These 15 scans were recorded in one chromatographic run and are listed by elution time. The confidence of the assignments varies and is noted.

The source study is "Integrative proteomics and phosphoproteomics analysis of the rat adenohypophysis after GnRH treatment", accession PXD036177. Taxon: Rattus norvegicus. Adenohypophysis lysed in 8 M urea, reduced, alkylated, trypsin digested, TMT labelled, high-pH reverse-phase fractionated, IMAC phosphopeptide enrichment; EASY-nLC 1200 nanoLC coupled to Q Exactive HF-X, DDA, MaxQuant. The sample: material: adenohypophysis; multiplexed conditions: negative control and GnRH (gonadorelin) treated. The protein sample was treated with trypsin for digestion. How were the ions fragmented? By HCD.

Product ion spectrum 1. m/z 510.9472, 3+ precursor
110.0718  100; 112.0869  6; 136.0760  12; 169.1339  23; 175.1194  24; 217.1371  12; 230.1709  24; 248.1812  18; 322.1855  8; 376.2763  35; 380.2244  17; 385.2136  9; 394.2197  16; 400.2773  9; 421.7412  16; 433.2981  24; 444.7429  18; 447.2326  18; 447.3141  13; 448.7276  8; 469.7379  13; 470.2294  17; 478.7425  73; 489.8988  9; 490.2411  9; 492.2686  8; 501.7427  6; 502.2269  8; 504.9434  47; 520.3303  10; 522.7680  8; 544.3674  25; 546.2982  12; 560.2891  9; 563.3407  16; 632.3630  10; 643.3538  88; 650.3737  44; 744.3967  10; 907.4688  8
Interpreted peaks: y1 +R at 175.1194, y4 +SQG at 447.2326, y5 +V at 546.2982, y6 +P at 643.3538, y7 +T at 744.3967, b2 +[TMT6plex]-GI at 400.2773, b3 +Y at 563.3407, b4 +S at 650.3737, b5(2+) +H at 394.2197, b6(2+) +T at 444.7429, b4-18 at 632.3630, b5-18(2+) at 385.2136, precursor-18(3+) at 504.9434, immonium H at 110.0718, immonium R-17 at 112.0869, immonium Y at 136.0760, intact tag at 230.1709
Assignment: [TMT6plex]-GIYSHTPVSQGR
Probability: 99%
Other contenders: none found
Molecular formula: C64[13C]4H108N19[15N]O20
From protein: Tubulointerstitial nephritis antigen-like (Tinagl1, Q9EQT5)
Organism: Rattus norvegicus
Measured neutral mass: 1529.820 Da

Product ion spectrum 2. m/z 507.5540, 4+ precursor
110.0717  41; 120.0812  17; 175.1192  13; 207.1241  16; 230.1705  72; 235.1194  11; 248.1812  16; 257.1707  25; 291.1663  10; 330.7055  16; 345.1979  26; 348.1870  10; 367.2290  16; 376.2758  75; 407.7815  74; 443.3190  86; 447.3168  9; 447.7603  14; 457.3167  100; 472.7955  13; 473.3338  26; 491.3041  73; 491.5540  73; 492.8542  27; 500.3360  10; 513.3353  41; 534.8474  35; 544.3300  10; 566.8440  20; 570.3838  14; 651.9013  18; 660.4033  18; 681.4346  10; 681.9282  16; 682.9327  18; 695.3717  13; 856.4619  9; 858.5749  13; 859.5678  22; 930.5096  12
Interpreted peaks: y1 +K[TMT6plex] at 376.2758, y2 +H at 513.3353, y2(2+) at 257.1707, y3 +F at 660.4033, y3(2+) at 330.7055, y5(2+) +PH at 447.7603, y7(2+) +LK[TMT6plex] at 682.9327, b1 +[TMT6plex]-N[Deamidated] at 345.1979, b6(2+) at 566.8440, precursor-64(4+) at 491.3041, immonium H at 110.0717, immonium F at 120.0812, intact tag at 230.1705, precursor-64(4+)+i at 491.5540
Assignment: [TMT6plex]-N[Deamidated]GM[Oxidation]ILK[TMT6plex]PHFHK[TMT6plex] isolated at M+1
Probability: 90%
Other contenders: none found
Molecular formula: C85[13C]12H155N20[15N]3O21S
Measured neutral mass: 2026.187 Da (M+1 peak)

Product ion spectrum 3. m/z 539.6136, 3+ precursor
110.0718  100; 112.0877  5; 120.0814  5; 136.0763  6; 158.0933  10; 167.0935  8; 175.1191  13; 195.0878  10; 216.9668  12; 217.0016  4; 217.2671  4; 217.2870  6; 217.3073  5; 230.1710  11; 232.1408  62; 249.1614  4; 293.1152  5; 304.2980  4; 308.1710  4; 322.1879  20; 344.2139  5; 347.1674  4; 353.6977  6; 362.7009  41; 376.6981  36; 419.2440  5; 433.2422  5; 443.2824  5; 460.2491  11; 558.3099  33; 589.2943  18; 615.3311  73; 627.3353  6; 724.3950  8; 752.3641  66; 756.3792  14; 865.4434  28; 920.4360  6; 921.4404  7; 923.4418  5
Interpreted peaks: y1 +R at 175.1191, y2 +G at 232.1408, y3 +D at 347.1674, y4 +L at 460.2491, y5 +E at 589.2943, y6 +Y at 752.3641, y7 +L at 865.4434, b1 +[TMT6plex]-N at 344.2139, b2 +V at 443.2824, b3 +D at 558.3099, b4 +G at 615.3311, b5(2+) +H at 376.6981, b6(2+) +L at 433.2422, y1-17 at 158.0933, internal GH-28 at 167.0935, internal GH at 195.0878, internal YE at 293.1152, internal GHL at 308.1710, immonium H at 110.0718, immonium R-17 at 112.0877, immonium Y at 136.0763, intact tag at 230.1710
Assignment: [TMT6plex]-NVDGHLYELDGR
Probability: 99%
Other contenders: none found
Molecular formula: C67[13C]4H110N19[15N]O23
From protein: Ubiquitin carboxyl-terminal hydrolase isozyme L1 (Uchl1, Q00981)
Organism: Rattus norvegicus
Measured neutral mass: 1615.819 Da

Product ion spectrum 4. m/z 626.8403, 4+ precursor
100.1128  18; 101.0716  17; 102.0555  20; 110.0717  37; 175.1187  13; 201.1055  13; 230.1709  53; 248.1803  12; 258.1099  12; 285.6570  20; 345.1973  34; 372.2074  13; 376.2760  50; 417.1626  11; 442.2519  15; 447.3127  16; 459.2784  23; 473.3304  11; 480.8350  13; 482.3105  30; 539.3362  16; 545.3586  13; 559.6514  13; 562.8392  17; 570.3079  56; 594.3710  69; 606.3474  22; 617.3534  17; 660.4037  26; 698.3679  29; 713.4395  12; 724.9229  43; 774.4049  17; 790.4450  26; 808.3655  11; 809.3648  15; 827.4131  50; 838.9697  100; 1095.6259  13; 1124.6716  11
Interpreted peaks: y1 +K[TMT6plex] at 376.2760, y4(2+) +NLK[TMT6plex] at 480.8350, y5(2+) +E at 545.3586, y7(2+) +ET at 660.4037, y8(2+) +E at 724.9229, y9(2+) +M at 790.4450, y10(2+) +P at 838.9697, y10(3+) at 559.6514, b1 +[TMT6plex]-D at 345.1973, b2 +P at 442.2519, b3 +Q at 570.3079, b4 +Q at 698.3679, b5 +E at 827.4131, internal QE at 258.1099, immonium Q at 101.0716, immonium E at 102.0555, intact tag at 230.1709
Assignment: [TMT6plex]-DPQQEPMEETENLK[TMT6plex]K[TMT6plex] isolated at M+1
Probability: 99%
Other contenders: none found
Molecular formula: C99[13C]12H182N23[15N]3O36S
From protein: Pericentriolar material 1 (Pcm1, A0A8I5ZUW5)
Organism: Rattus norvegicus
Measured neutral mass: 2503.332 Da (M+1 peak)

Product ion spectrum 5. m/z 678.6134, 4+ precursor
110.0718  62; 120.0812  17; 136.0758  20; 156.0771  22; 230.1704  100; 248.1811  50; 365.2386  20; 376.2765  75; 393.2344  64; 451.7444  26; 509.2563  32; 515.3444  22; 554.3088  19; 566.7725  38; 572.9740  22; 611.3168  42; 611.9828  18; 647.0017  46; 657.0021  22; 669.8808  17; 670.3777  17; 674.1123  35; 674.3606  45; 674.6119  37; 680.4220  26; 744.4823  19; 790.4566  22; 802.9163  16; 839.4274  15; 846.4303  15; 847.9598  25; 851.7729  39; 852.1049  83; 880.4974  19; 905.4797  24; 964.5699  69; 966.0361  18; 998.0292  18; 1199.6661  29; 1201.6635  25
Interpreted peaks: y1 +K[TMT6plex] at 376.2765, y5(2+) at 451.7444, y6(2+) +D at 509.2563, y7(2+) +D at 566.7725, y9(2+) +K[TMT6plex]D at 802.9163, b5(2+) at 554.3088, b7(2+) +K[TMT6plex]D at 790.4566, b8(2+) +D at 847.9598, b9(2+) +D at 905.4797, precursor-18(4+) at 674.1123, precursor-17(4+) at 674.3606, immonium F at 120.0812, intact tag at 230.1704, precursor-17(4+)+i at 674.6119
Assignment: [TMT6plex]-EFEK[TMT6plex]DK[TMT6plex]DDDEVFEK[TMT6plex], carrying a sodium ion in place of a proton (+21.982 Da) at an undetermined site
Probability: 40%
Other contenders: none found
Measured neutral mass: 2710.424 Da

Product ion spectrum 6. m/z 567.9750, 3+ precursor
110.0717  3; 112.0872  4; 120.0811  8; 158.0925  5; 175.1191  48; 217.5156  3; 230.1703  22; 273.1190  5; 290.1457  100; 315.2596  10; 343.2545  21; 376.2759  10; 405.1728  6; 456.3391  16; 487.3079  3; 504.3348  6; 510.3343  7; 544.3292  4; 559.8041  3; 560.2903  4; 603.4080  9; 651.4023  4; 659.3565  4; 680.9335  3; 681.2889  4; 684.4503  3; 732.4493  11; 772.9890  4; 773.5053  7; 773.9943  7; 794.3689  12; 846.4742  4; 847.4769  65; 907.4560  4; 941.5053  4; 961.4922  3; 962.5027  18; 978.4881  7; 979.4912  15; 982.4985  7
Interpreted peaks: y1 +R at 175.1191, y8 at 941.5053, b3 +[TMT6plex]-NDT at 560.2903, b4 +V at 659.3565, y1-17 at 158.0925, immonium R-17 at 112.0872, intact tag at 230.1703
Assignment: [TMT6plex]-NDTVTPAELNELR isolated at M+1
Probability: 50%
Other contenders: none found
Measured neutral mass: 1700.903 Da (M+1 peak)

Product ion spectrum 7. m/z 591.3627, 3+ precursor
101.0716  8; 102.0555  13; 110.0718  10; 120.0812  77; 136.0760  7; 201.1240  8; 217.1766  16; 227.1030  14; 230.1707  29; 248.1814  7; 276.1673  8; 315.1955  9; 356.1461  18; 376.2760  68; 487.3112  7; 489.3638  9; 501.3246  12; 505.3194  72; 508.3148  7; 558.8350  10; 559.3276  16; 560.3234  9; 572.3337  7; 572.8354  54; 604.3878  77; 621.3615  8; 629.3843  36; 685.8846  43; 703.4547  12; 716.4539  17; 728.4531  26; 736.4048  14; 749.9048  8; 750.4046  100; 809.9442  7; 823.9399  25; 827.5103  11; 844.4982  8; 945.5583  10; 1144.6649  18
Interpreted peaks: y1 +K[TMT6plex] at 376.2760, y2 +L at 489.3638, y5 +GT[Dehydrated]S at 716.4539, y7 +TQ at 945.5583, b3 +[TMT6plex]-GTI at 501.3246, b4 +Q at 629.3843, b5 +V at 728.4531, immonium Q at 101.0716, intact tag at 230.1707
Assignment: [TMT6plex]-GTIQVVTQGT[Dehydrated]SLK[TMT6plex]
Probability: 60%
Other contenders: [TMT6plex]-GTIQVVTQGTS[Dehydrated]LK[TMT6plex] - 25%
From protein: D-3-phosphoglycerate dehydrogenase (Phgdh, O08651)
Organism: Rattus norvegicus
Measured neutral mass: 1771.066 Da

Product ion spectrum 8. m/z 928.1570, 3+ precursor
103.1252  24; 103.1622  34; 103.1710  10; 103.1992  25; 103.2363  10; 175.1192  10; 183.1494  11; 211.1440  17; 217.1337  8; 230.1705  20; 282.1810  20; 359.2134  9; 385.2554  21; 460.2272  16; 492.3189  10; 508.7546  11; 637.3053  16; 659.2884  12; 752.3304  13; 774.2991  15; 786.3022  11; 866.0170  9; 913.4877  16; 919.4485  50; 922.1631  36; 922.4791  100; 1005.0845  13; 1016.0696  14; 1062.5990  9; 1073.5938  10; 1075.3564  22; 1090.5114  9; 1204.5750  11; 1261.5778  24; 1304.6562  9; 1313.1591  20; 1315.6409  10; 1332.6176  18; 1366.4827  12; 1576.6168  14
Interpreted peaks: no assignments
Assignment: none found
Measured neutral mass: 2781.449 Da

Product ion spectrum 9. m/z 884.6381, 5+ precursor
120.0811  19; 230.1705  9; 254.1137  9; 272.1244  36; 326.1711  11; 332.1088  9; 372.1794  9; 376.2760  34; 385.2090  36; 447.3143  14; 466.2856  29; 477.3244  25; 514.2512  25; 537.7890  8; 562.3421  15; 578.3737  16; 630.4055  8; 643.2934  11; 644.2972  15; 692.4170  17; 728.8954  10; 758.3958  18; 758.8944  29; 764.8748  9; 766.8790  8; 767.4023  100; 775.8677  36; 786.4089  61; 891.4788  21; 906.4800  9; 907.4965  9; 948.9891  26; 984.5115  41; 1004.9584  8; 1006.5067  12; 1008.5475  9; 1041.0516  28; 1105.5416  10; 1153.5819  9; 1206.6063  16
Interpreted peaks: y1 +K[TMT6plex] at 376.2760, y2 +T at 477.3244, y3 +T at 578.3737, y4 +N at 692.4170, y6 +SQ at 907.4965, y7 +T at 1008.5475, y12(2+) at 767.4023, b4(2+) at 466.2856, y12-18(2+) at 758.3958, y12-17(2+) at 758.8944, precursor(4+) at 1105.5416, internal DPI at 326.1711, internal SED at 332.1088, intact tag at 230.1705
Assignment: [TMT6plex]-NTEK[TMT6plex]LGQ[Ammonia-loss]DQDPIDALSEDLDSC[Carbamidomethyl]PPTTETSQNTTK[TMT6plex]
Probability: 15%
Other contenders: [TMT6plex]-NTEK[TMT6plex]LGQDQ[Ammonia-loss]DPIDALSEDLDSC[Carbamidomethyl]PPTTETSQNTTK[TMT6plex] - 15%
Measured neutral mass: 4418.154 Da

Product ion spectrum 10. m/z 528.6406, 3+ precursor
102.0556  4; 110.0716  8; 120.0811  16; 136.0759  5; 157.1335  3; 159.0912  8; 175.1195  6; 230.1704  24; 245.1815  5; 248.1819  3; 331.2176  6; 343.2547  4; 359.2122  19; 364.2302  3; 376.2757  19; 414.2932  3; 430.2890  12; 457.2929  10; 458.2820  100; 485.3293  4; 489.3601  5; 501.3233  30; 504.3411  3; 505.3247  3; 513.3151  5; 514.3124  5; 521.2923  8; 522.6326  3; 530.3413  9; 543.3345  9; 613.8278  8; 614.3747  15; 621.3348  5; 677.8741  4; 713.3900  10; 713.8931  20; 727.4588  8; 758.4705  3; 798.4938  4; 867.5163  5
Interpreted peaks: y1 +K[TMT6plex] at 376.2757, y8(2+) at 521.2923, y10(2+) +AE at 621.3348, b1 +[TMT6plex]-L at 343.2547, b2 +A at 414.2932, b3 +E at 543.3345, b4 +A at 614.3747, b5 +L at 727.4588, b6 +A at 798.4938, b7-18 at 867.5163, precursor-18(3+) at 522.6326, immonium E at 102.0556, intact tag at 230.1704
Assignment: [TMT6plex]-LAEALASATEK[TMT6plex] and a sodium ion in place of a proton (+21.982 Da), position not fixed by the fragments
Probability: 90%
Other contenders: none found
From protein: Tudor-interacting repair regulator protein (Nudt16l1, A0A8I6A320)
Organism: Rattus norvegicus
Measured neutral mass: 1582.900 Da

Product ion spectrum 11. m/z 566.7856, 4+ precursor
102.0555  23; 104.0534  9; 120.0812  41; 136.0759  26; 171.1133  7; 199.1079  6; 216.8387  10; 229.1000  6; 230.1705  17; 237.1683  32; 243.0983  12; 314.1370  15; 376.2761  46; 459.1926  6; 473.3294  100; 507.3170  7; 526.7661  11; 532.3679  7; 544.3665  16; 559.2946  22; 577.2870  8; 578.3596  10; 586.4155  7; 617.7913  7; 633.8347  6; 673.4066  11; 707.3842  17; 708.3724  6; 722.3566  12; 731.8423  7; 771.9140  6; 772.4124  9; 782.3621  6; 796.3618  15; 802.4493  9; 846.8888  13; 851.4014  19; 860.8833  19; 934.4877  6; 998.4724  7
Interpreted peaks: y1 +K[TMT6plex] at 376.2761, y2 +P at 473.3294, y2(2+) at 237.1683, y3 +A at 544.3665, y4 +E at 673.4066, y7(2+) +PME[Cation:Na] at 526.7661, y8(2+) +T at 577.2870, y9(2+) +L at 633.8347, b3 +[TMT6plex]-AEE at 559.2946, b4 +Y at 722.3566, b5 +E at 851.4014, b6 +F at 998.4724, internal TP-28 at 171.1133, internal TP at 199.1079, internal PM at 229.1000, immonium E at 102.0555, immonium M at 104.0534, immonium F at 120.0812, immonium Y at 136.0759, intact tag at 230.1705
Assignment: [TMT6plex]-AEEYEFLTPMEEAPK[TMT6plex] and a sodium ion in place of a proton (+21.982 Da), position not fixed by the fragments
Probability: 90%
Other contenders: none found
From protein: Rho GDP-dissociation inhibitor 1 (Arhgdia, Q5XI73)
Organism: Rattus norvegicus
Measured neutral mass: 2263.113 Da

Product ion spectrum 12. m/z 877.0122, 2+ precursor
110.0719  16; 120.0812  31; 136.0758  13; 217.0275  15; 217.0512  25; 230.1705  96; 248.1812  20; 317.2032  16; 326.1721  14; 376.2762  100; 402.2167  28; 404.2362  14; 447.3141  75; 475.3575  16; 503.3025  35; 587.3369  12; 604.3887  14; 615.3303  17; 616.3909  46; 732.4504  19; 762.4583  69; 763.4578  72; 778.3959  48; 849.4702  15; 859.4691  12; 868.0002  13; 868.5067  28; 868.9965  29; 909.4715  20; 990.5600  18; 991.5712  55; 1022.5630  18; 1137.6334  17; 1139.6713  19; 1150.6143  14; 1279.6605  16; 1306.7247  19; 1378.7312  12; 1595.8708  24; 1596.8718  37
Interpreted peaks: y1 +K[TMT6plex] at 376.2762, y2 +A at 447.3141, y5 +SLD at 762.4583, y7 +LN[Deamidated] at 990.5600, y8 +F at 1137.6334, b1 +[TMT6plex]-S at 317.2032, b2 +S at 404.2362, b3 +V at 503.3025, b4 +L at 616.3909, b5 +F at 763.4578, b7 +LN[Deamidated] at 991.5712, b10 +SLD at 1306.7247, y6-18 at 859.4691, precursor-18(2+) at 868.0002, precursor-17(2+) at 868.5067, immonium F at 120.0812, intact tag at 230.1705
Assignment: [TMT6plex]-SSVLFLN[Deamidated]SLDAK[TMT6plex]
Probability: 99%
Other contenders: none found
Molecular formula: C74[13C]8H135N15[15N]2O24
From protein: DnaJ homolog subfamily C member 10 (Dnajc10, Q498R3)
Organism: Rattus norvegicus
Measured neutral mass: 1752.010 Da

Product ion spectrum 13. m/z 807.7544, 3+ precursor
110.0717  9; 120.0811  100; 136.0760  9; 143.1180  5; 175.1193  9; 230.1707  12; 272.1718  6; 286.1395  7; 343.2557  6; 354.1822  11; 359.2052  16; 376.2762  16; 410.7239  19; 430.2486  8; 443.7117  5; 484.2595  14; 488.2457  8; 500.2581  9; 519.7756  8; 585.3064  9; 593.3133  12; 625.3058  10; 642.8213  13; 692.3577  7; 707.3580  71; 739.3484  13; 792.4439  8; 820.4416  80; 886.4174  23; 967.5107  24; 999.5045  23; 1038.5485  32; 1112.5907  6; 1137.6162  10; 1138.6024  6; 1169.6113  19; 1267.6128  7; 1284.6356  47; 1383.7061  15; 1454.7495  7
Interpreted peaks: y1 +R at 175.1193, y2 +P at 272.1718, y3 +S at 359.2052, y4 +E at 488.2457, y5 +H at 625.3058, y6 +N at 739.3484, y7 +F at 886.4174, y7(2+) at 443.7117, y8 +L at 999.5045, y8(2+) at 500.2581, y9 +I at 1112.5907, y10 +G at 1169.6113, y10(2+) at 585.3064, y11 +N[Deamidated] at 1284.6356, y11(2+) at 642.8213, y12 +V at 1383.7061, y12(2+) at 692.3577, y13 +A at 1454.7495, b2 +[TMT6plex]-EA at 430.2486, b3 +Y at 593.3133, b4 +N at 707.3580, b5 +L at 820.4416, b6 +F at 967.5107, b7 +A at 1038.5485, b8 +V at 1137.6162, y11-17 at 1267.6128, a5 at 792.4439, internal AVN[Deamidated] at 286.1395, immonium H at 110.0717, immonium F at 120.0811, immonium Y at 136.0760, intact tag at 230.1707
Assignment: [TMT6plex]-EAYNLFAVN[Deamidated]GILFNHESPR
Probability: 99%
Other contenders: none found
Molecular formula: C108[13C]4H166N27[15N]O32
From protein: GDP-mannose 4,6 dehydratase (Gmds, F7FFK9)
Organism: Rattus norvegicus
Measured neutral mass: 2420.241 Da

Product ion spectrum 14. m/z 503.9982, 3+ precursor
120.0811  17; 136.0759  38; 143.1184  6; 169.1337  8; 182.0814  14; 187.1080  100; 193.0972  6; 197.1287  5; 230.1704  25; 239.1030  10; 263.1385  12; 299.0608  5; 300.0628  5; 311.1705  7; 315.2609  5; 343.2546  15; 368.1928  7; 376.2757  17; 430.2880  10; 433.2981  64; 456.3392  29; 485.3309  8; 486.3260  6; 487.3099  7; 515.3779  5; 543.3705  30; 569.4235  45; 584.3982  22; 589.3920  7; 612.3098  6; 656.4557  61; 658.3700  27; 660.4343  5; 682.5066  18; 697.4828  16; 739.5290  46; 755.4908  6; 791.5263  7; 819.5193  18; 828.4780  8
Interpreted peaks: y1 +K[TMT6plex] at 376.2757, y2 +G at 433.2981, y5 +D[Dehydrated]GA at 658.3700, y7 +GL at 828.4780, b1 +[TMT6plex]-I at 343.2546, b2 +L at 456.3392, b3 +I at 569.4235, b4 +L at 682.5066, b5 +G at 739.5290, y3-18 at 486.3260, y3-17 at 487.3099, a1 at 315.2609, precursor(2+) at 755.4908, intact tag at 230.1704
Assignment: [TMT6plex]-ILILGLD[Dehydrated]GAGK[TMT6plex]
Probability: 80%
Other contenders: none found
Measured neutral mass: 1508.973 Da

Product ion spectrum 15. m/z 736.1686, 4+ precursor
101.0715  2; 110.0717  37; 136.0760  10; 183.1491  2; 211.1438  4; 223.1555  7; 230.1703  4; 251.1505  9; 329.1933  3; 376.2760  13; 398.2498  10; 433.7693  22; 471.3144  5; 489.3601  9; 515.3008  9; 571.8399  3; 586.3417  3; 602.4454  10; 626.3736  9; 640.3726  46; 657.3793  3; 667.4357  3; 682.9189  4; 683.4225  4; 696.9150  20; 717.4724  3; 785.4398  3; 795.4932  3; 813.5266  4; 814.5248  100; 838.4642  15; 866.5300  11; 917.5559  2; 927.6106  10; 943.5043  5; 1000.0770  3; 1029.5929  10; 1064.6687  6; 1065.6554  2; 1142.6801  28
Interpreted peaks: y1 +K[TMT6plex] at 376.2760, y2 +I at 489.3601, y3 +I at 602.4454, y14(2+) at 838.4642, y17(2+) +PLI at 1000.0770, b4 at 586.3417, b5 +A at 657.3793, b6 +Q at 785.4398, b8 +AS at 943.5043, immonium Q at 101.0715, intact tag at 230.1703
Assignment: [TMT6plex]-GIEGAQASPLIPGAGEIINADNIIK[TMT6plex] plus a sodium ion in place of a proton (+21.982 Da), site not determined
Probability: 40%
Other contenders: none found
Measured neutral mass: 2940.645 Da